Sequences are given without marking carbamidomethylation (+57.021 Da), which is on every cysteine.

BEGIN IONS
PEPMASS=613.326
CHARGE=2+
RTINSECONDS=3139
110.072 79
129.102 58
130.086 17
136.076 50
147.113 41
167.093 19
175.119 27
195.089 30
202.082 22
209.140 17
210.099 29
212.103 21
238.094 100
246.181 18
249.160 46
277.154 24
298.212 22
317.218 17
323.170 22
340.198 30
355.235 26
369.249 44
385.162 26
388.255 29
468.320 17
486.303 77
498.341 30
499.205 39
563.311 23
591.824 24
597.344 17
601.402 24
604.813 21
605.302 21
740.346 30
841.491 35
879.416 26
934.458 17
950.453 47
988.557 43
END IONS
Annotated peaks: immonium H = 110.072, y1-H2O = 129.102, y1-NH3 = 130.086, y1 = 147.113, a2 = 210.099, internal-PN = 212.103, b2 = 238.094, internal-PNK = 340.198, b3 = 385.162, y4 = 486.303, b4 = 499.205, y9²⁺ = 563.311, parent-NH3²⁺ = 604.813, b6 = 740.346, y7 = 841.491, y8 = 988.557
Assignment: (carb)-GHFNIQPNKK
Confidence: high
Close rivals: none found
Chemical formula: C54H84N18O15
Share of listed intensity explained: 51%
Source protein: NADH-cytochrome b5 reductase 1 (CYB5R1, Q9UHQ9)
Protein positions: 159-168
Protein's organism: Homo sapiens
Neutral mass: 1224.637 Da

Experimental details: The biological material was derived from Homo sapiens. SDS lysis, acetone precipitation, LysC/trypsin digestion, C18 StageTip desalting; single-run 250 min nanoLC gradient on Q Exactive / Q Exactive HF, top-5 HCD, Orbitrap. Conditions of this sample: material: cell line; strain: KURAMOCHI. The peptides result from digestion with trypsin. Frag. method: HCD.